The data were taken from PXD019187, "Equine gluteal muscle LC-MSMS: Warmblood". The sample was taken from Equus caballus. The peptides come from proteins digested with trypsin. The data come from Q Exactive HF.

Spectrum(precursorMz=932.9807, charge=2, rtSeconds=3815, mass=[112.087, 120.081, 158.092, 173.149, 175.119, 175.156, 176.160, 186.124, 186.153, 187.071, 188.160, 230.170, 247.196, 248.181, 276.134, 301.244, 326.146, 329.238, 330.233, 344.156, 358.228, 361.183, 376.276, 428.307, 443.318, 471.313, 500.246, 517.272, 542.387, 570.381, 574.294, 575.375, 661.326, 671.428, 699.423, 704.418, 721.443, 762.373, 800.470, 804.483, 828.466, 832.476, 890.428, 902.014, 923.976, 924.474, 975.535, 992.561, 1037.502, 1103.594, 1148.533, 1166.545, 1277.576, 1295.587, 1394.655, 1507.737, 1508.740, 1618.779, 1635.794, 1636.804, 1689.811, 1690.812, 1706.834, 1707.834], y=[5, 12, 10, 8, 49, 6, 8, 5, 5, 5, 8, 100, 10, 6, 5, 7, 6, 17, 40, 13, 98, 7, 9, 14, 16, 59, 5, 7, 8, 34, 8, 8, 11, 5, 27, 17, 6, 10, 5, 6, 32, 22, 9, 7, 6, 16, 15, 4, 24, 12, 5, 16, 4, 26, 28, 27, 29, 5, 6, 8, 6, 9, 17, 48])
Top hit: (tmt)-QLVEEFQTSGGVGER (prob. 99%)
Monoisotopic mass: 1863.9529 Da
Mass error: -3.3 ppm
Intensity explained: 74%
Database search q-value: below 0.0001
Source protein: Carnitine O-acetyltransferase (CRAT, A0A9L0RUL7)
Protein positions: 68-82
Organism: Equus caballus
Measured neutral mass: 1863.947 Da
Order taken from the database: G11-V12, G13-E14
Interpreted peaks: 112.087 is imm(R-NH3), 120.081 is imm(F), 158.092 is y1-NH3, 175.119 is y1, 187.071 is internal GE, 230.170 is cleaved tag, 276.134 is internal FQ, 330.233 is a1, 344.156 is y3-NH3, 358.228 is b1, 361.183 is y3, 443.318 is a2, 471.313 is b2, 500.246 is y5-NH3, 517.272 is y5, 542.387 is a3, 570.381 is b3, 574.294 is y6, 661.326 is y7, 671.428 is a4, 699.423 is b4, 762.373 is y8, 800.470 is a5, 828.466 is b5, 890.428 is y9, 923.976 is prec-H2O 2+, 924.474 is prec-NH3 2+, 975.535 is b6, 1037.502 is y10, 1103.594 is b7, 1148.533 is y11-H2O, 1166.545 is y11, 1277.576 is y12-H2O, 1295.587 is y12, 1394.655 is y13, 1507.737 is y14, 1508.740 is y14 M+1